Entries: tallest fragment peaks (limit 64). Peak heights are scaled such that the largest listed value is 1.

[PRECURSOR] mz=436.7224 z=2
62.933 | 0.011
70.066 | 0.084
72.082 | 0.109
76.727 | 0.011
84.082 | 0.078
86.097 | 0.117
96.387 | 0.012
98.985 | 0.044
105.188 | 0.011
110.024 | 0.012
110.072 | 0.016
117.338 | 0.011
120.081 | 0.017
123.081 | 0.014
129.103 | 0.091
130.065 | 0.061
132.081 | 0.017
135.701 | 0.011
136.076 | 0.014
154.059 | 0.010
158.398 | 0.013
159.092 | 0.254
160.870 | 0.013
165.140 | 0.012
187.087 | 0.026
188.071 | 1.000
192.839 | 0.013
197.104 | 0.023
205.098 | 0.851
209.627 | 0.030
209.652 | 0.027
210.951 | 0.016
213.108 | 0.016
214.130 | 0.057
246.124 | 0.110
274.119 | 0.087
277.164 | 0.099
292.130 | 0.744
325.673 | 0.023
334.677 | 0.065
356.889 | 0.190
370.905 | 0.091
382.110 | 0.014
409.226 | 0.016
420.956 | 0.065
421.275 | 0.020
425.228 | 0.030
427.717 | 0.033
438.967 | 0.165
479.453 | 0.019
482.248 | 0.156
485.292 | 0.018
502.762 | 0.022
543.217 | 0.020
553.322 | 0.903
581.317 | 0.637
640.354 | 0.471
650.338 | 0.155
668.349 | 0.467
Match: GRGPGGVSW
Match confidence: very high, 99%
Not ruled out: n/a
Elemental formula: C38H57N13O11
Calculated mass: 871.4300 Da
Mass error: +0.2 ppm
Protein match: Mucin-16 (MUC16, Q8WXI7)
Protein positions: 7667-7675
Residues the ladder does not order: G1-R2, G3-G5
Peaks accounted for: 70.066: imm. P, 72.082: imm. V, 159.092: imm. W, 187.087: y1-H2O, 197.104: b2-NH3, 205.098: y1, 214.130: b2, 274.119: y2-H2O, 292.130: y2, 325.673: b8-H2O++, 334.677: b8++, 425.228: b5, 427.717: p-H2O++, 482.248: b6, 553.322: a7, 581.317: b7, 640.354: a8, 650.338: b8-H2O, 668.349: b8

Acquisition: The specimen is from Homo sapiens. Conditions of this sample: material: ovarian tumor tissue; clinical group: high-grade serous ovarian carcinoma; extract: MHC class I immunoprecipitated peptides (W6/32). No protease was added before measurement. Data acquired on Q Exactive HF.